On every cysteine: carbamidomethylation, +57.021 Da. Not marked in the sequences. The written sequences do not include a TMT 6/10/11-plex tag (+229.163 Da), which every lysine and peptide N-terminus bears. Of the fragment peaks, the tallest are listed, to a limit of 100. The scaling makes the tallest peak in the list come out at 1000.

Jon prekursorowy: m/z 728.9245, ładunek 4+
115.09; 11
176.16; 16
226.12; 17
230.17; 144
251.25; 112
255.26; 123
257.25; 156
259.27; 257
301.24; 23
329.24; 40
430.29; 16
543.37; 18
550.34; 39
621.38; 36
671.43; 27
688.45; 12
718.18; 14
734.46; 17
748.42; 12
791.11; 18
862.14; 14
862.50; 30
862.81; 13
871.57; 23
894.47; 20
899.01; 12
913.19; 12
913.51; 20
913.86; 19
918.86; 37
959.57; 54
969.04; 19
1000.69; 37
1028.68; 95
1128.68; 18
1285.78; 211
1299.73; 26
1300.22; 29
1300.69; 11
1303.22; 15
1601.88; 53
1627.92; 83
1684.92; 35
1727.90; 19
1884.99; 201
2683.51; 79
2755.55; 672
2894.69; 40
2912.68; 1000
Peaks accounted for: 550.34 -> y3+ | 621.38 -> y4+ | 734.46 -> y5+ | 959.57 -> y7+ | 1285.78 -> y10+ | 1601.88 -> y14+ | 894.47 -> y16++ | 1884.99 -> y17+ | 862.14 -> y21+++ | 329.24 -> b1+ | 430.29 -> b2+ | 543.37 -> b3+ | 671.43 -> b4+ | 1028.68 -> b5+ | 1627.92 -> b12+ | 1684.92 -> b13+ | 748.42 -> b11-NH3++ | 969.04 -> b15-NH3++ | 301.24 -> a1+ | 1000.69 -> a5+ | 2912.68 -> parent+ | 230.17 -> whole tag
Plausible peptides: {"VTLQKPGESGGDGLRPQIASSK": "confident"}
Elemental formula: C118[13C]12H221N32[15N]3O39; Mass error: -0.4 ppm; Cleavages seen: 13 of 21; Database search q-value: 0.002; Protein: Mediator of RNA polymerase II transcription subunit 1 (Med1, Q925J9); Position in protein: 1410-1431; Taxon: Mus musculus; Measured neutral mass: 2911.669 Da; Order taken from the database: G7-E8, S9-D12, L14-R15, P16-Q17, S20-K22

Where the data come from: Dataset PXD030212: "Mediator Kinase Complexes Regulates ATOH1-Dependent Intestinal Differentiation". Species of origin: Mus musculus. The sample: material: small intestinal organoids. Digest: trypsin. Measured on Orbitrap Exploris 480.